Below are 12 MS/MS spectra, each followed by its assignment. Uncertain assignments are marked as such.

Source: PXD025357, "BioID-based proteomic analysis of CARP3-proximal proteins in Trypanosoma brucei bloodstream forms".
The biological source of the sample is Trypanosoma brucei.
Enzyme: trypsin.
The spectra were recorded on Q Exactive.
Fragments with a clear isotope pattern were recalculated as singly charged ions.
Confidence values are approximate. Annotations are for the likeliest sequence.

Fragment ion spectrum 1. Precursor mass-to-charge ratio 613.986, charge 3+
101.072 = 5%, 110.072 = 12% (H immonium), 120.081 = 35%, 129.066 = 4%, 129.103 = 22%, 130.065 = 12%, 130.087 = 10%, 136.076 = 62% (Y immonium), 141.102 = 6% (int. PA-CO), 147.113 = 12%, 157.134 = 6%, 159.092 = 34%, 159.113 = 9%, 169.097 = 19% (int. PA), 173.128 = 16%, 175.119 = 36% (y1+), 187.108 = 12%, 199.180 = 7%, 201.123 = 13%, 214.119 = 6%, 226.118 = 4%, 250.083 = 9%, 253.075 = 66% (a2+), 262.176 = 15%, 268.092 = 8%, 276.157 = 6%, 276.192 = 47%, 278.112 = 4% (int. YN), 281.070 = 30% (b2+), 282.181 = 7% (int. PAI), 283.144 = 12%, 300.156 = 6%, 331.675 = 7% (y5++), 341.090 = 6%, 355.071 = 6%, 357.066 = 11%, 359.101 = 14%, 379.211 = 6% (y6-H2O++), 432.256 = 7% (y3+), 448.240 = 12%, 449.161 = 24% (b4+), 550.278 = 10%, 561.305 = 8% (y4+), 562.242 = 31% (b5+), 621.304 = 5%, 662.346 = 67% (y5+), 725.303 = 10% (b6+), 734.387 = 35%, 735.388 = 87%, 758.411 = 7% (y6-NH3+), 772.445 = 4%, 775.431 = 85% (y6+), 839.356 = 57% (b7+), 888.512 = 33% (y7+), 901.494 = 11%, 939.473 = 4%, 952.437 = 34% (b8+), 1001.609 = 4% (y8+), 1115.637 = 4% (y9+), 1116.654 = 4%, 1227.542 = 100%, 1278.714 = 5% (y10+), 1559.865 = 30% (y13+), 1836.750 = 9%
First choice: C[Pyro-carbamidomethyl]HPAIYNLLLTEKER - leaning
Measured neutral mass: 1838.936 Da

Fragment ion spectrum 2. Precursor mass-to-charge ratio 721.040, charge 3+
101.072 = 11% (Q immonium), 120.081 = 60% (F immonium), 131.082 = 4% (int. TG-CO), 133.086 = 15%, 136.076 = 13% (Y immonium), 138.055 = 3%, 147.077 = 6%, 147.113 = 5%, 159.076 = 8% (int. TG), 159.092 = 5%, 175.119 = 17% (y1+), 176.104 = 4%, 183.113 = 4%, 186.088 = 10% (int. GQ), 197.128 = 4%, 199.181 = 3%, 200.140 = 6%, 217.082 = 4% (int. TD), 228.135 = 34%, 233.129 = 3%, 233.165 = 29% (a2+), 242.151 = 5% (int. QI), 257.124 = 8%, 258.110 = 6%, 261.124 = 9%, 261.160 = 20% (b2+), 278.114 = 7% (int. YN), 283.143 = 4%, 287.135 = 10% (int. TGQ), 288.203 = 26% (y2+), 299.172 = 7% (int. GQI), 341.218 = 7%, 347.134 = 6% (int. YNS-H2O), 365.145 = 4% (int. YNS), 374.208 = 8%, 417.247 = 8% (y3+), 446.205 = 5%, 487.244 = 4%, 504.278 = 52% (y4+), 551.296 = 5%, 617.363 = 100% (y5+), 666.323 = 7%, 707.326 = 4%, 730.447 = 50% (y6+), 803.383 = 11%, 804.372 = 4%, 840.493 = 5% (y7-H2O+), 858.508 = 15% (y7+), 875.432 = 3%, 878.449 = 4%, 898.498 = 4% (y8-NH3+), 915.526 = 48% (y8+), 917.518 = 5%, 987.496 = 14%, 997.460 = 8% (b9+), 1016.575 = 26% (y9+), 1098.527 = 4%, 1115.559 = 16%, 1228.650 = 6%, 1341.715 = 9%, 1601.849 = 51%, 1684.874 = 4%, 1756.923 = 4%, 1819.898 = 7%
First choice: IFYNSVTDGFTGQILSEIR at M+1 - confident
Modified residues: none
Share of listed intensity explained: 65%
Backbone bonds with an ion: 11 of 18
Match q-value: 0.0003
Measured neutral mass: 2160.098 Da (M+1 peak)
Order not shown by the fragments: I1-F2, Y3-G9

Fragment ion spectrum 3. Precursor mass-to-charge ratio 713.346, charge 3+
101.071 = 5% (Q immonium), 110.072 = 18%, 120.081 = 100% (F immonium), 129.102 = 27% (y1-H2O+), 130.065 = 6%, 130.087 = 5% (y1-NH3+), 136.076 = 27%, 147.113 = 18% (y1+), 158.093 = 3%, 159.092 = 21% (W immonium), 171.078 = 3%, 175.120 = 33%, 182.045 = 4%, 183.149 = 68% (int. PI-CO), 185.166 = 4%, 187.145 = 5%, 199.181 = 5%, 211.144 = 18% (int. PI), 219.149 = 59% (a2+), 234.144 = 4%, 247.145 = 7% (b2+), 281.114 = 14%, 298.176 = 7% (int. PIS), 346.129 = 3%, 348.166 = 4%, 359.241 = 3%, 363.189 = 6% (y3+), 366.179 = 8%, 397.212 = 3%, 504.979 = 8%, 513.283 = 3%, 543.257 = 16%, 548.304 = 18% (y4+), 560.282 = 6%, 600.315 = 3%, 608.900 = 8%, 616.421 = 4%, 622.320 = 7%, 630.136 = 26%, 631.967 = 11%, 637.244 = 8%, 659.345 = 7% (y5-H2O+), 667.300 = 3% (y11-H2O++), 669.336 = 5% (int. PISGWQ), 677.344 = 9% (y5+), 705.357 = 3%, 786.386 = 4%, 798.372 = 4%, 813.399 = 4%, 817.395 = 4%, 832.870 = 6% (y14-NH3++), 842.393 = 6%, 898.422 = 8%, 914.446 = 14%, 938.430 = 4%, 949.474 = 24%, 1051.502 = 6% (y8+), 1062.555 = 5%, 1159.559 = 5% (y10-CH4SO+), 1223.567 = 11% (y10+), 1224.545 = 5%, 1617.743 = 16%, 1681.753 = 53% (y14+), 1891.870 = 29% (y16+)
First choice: FVPISGWQGDNM[Oxidation]IEK[Carbamidomethyl]SEK - tentative
Measured neutral mass: 2137.016 Da

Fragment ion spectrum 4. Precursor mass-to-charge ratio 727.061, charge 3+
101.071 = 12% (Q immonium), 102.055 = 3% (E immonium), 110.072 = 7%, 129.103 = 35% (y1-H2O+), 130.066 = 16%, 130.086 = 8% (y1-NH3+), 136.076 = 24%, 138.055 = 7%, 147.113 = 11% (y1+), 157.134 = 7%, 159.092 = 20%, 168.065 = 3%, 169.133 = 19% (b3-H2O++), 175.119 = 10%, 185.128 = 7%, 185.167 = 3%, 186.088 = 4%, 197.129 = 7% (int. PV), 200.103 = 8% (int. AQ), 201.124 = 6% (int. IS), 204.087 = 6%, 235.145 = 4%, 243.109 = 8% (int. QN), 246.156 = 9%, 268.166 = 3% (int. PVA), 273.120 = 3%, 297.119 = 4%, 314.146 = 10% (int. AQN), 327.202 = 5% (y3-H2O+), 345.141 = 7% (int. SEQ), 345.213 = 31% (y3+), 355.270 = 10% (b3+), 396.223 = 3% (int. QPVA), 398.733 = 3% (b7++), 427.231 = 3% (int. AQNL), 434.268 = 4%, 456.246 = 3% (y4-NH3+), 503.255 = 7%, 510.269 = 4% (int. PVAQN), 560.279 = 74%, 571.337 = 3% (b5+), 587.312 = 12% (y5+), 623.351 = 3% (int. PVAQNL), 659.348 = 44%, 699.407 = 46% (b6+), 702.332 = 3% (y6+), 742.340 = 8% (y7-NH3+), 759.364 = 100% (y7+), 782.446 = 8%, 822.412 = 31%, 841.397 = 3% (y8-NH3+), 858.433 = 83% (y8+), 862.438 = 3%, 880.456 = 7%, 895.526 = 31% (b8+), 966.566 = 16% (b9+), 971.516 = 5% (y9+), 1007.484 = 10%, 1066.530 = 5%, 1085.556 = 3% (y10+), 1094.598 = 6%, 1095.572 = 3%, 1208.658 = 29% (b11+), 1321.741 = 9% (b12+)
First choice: KLISEQPVAQNLVGDNQPTK - confident
Modified residues: none
Share of listed intensity explained: 62%
Backbone bonds with an ion: 14 of 19
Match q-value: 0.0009
Measured neutral mass: 2178.161 Da
Peptide ends: one end was not made by the enzyme
Order not shown by the fragments: K1-I3, S4-E5, N16-Q17, P18-T19

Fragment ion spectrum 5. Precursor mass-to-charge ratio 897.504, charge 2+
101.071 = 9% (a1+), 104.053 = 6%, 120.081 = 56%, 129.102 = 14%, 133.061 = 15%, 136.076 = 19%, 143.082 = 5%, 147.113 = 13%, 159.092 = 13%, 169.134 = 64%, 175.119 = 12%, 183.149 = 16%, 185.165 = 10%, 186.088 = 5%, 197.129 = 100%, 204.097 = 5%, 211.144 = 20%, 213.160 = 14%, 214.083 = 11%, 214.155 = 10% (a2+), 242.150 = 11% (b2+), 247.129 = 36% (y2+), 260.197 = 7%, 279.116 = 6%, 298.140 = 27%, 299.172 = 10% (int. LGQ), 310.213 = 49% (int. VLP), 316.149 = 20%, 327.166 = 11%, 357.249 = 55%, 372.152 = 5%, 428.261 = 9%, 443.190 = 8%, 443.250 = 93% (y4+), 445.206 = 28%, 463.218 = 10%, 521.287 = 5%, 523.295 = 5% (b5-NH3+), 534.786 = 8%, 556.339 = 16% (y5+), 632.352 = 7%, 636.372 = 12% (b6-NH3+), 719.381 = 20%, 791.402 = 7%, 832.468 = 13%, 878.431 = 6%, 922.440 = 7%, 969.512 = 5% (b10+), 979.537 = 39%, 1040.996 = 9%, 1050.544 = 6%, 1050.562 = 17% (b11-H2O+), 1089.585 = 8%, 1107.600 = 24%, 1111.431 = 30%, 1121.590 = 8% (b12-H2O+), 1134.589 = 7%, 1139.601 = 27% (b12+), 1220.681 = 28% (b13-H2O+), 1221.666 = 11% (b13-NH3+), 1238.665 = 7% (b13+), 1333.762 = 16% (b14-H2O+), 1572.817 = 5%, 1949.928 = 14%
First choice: QILGQLDGGSVAVLPVID - fairly confident
Modified residues: none
Share of listed intensity explained: 31%
Backbone bonds with an ion: 6 of 17
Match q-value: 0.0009
Measured neutral mass: 1792.993 Da
Peptide ends: one end was not made by the enzyme
Order not shown by the fragments: Q1-I2, L3-S10, V11-A12, P15-V16, I17-D18

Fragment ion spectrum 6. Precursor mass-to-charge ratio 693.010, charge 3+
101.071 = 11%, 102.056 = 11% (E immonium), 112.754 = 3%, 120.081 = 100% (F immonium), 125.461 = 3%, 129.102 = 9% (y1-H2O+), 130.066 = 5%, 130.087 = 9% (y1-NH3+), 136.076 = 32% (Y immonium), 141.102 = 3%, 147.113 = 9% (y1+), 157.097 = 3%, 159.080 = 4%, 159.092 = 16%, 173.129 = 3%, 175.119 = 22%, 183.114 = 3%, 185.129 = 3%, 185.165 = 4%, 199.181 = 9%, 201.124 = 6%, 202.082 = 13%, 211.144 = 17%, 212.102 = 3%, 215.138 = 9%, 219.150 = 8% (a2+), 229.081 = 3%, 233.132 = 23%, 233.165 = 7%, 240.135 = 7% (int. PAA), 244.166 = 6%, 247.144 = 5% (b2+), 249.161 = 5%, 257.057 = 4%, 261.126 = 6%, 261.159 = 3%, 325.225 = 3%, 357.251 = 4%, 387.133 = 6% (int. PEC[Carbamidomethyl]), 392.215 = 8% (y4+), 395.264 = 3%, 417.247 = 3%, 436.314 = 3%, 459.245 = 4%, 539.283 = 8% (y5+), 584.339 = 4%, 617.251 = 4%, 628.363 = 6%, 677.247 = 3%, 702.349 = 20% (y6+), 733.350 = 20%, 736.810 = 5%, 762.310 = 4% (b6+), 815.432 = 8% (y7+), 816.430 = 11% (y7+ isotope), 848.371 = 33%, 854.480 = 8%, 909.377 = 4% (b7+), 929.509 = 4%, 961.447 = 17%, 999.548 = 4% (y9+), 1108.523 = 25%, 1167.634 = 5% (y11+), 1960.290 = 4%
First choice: FVEPEC[Carbamidomethyl]FPAALLYFTGSK at M+1 - confident
Modified residues: carbamidomethylation on C6
Share of listed intensity explained: 44%
Backbone bonds with an ion: 9 of 17
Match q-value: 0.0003
Measured neutral mass: 2076.008 Da (M+1 peak)
Order not shown by the fragments: F1-V2, E3-C6, P8-A9, A10-L11, T15-S17

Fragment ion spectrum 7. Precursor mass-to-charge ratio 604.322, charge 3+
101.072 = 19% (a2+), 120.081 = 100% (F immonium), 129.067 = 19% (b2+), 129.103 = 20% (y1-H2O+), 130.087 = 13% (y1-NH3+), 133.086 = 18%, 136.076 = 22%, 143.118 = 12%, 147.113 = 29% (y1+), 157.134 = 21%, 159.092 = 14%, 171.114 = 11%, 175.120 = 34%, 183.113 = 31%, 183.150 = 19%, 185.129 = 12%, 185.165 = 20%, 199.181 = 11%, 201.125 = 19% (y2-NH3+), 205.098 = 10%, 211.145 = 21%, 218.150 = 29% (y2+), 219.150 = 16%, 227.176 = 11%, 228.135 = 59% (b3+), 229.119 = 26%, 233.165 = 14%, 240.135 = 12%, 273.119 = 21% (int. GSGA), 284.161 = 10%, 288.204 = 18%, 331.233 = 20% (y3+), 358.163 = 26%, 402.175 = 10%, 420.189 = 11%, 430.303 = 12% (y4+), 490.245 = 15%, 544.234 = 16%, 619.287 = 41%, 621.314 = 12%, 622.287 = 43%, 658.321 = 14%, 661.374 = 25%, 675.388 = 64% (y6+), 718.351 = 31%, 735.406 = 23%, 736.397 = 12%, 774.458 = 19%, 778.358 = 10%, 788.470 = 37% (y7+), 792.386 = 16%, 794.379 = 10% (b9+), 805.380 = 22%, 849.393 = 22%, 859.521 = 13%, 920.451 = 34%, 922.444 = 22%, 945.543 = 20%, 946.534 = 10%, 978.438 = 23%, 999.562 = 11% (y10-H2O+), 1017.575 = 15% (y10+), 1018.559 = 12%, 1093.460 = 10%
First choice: GAVFGSGAFGTALAC[Propionamide]VLAK - leaning
Measured neutral mass: 1809.944 Da

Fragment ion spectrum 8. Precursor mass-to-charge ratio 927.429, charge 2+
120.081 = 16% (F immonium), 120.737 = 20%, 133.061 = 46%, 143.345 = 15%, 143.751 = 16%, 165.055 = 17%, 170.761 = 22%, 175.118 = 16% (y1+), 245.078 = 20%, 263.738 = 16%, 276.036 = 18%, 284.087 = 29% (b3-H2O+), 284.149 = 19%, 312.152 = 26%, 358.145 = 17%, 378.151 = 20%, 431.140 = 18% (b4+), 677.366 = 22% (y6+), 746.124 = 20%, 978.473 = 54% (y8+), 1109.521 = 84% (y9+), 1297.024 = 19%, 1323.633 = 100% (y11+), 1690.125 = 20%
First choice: EGDEVTLMDWGNAFIR at M+1 - fairly confident
Modified residues: none
Share of listed intensity explained: 51%
Backbone bonds with an ion: 6 of 15
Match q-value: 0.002
Measured neutral mass: 1852.843 Da (M+1 peak)
Order not shown by the fragments: E1-E4, T6-L7, D9-W10, G11-I15

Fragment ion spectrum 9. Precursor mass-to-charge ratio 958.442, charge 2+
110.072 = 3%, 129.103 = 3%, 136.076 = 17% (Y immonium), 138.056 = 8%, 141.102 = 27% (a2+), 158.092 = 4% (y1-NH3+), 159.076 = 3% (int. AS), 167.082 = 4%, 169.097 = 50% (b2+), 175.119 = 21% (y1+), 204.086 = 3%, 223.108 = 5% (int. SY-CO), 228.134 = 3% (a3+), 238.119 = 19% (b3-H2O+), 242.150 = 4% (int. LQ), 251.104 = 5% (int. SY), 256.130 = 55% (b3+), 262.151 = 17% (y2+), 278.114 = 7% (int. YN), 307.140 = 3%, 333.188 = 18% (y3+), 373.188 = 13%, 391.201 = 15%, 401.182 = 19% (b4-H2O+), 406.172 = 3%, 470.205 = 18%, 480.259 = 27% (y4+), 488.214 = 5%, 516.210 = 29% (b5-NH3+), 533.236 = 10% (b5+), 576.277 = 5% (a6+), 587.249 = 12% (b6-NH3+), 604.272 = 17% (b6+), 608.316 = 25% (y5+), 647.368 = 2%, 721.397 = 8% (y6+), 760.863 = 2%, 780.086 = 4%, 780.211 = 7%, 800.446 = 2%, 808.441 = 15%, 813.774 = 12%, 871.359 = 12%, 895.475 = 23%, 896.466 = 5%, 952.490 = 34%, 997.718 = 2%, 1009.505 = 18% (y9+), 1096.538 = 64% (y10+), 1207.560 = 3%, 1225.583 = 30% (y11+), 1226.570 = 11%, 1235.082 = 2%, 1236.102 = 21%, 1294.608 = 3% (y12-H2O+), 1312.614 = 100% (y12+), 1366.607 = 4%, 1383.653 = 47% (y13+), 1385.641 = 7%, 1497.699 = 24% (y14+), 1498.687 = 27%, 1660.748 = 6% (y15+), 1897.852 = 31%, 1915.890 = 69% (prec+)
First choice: PASYNASESNSSLQFASR - confident
Modified residues: none
Share of listed intensity explained: 71%
Backbone bonds with an ion: 14 of 17
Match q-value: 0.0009
Measured neutral mass: 1914.869 Da
Peptide ends: one end was not made by the enzyme
Order not shown by the fragments: P1-A2, N10-S12

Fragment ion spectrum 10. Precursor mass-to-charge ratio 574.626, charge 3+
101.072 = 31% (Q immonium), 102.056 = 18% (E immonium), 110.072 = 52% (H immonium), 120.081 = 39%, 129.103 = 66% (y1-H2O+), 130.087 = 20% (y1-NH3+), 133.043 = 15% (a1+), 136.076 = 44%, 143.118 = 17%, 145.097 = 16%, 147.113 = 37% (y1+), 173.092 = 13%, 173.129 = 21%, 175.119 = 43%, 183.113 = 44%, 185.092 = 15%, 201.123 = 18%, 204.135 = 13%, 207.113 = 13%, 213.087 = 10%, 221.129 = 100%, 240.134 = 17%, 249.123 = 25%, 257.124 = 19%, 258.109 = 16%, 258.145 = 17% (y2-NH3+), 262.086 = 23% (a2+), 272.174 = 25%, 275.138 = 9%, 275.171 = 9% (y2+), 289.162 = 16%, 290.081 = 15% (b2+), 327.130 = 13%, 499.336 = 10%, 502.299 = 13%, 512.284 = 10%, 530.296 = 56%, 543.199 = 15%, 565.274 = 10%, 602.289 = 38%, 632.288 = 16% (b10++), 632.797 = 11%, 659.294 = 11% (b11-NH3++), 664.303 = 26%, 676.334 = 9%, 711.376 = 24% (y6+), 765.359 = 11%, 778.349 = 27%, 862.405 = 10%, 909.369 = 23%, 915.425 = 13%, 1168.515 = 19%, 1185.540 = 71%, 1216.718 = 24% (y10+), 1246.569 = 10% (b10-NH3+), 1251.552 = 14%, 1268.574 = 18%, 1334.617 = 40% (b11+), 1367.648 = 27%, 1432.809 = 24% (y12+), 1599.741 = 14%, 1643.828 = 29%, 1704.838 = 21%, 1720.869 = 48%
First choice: C[Carbamidomethyl]ETDLK[Methyl]HIHDAIQK - tentative; C[Carbamidomethyl]ETD[Methyl]LKHIHDAIQK - doubtful
The site of the modification is ambiguous.
Measured neutral mass: 1720.856 Da

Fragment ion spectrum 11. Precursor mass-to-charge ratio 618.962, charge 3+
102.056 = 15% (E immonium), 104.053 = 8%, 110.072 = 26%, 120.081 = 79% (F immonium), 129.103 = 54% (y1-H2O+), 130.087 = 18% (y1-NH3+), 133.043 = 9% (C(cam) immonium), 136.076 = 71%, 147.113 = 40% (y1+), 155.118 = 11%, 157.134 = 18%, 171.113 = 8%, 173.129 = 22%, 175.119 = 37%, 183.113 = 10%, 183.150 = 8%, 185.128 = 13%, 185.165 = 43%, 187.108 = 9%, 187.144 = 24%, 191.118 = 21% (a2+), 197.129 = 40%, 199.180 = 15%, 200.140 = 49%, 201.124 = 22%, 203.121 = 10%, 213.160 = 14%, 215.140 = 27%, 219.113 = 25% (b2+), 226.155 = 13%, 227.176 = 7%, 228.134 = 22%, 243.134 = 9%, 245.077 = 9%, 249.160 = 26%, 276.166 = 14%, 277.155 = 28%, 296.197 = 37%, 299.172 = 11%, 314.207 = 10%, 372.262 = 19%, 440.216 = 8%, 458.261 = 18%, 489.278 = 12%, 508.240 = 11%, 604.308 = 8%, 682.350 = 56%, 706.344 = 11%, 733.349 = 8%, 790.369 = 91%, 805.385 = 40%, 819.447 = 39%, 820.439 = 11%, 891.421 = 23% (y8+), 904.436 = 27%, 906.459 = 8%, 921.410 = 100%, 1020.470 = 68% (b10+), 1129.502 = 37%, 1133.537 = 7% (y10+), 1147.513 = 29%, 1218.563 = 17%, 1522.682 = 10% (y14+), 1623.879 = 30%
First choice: FALC[Carbamidomethyl]ASAIEGEEDASRK at M+1 - fairly confident
Modified residues: carbamidomethylation on C4
Share of listed intensity explained: 23%
Backbone bonds with an ion: 6 of 16
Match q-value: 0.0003
Measured neutral mass: 1853.864 Da (M+1 peak)
Order not shown by the fragments: F1-A2, C4-A7, I8-E9, E11-R16

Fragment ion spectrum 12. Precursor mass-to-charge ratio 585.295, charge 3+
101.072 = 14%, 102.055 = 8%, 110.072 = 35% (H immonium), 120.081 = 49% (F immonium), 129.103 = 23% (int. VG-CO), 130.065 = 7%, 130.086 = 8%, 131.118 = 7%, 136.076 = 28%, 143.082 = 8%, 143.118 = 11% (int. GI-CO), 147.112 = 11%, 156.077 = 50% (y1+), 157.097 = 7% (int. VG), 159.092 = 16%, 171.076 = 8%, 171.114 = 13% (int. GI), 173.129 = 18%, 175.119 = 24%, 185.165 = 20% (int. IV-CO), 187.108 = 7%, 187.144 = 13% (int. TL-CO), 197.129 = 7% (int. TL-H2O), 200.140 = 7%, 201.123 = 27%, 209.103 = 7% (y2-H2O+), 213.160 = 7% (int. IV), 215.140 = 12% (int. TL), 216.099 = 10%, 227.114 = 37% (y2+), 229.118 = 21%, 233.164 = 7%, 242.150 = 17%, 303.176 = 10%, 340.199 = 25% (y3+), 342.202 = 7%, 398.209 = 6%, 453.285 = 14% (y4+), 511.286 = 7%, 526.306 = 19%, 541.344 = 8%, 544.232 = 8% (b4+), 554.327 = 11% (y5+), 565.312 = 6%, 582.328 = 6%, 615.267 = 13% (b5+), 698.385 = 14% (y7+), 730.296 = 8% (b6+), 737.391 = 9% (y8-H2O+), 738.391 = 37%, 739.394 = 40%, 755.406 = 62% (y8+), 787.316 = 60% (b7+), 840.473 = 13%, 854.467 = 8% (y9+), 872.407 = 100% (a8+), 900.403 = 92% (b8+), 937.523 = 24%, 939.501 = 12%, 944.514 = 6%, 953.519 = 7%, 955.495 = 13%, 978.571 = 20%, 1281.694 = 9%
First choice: FC[Carbamidomethyl]VHADGIVGGSTLLAH - confident
Modified residues: carbamidomethylation on C2
Share of listed intensity explained: 59%
Backbone bonds with an ion: 12 of 16
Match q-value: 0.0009
Measured neutral mass: 1752.863 Da
Peptide ends: one end was not made by the enzyme
Order not shown by the fragments: F1-H4, G11-S12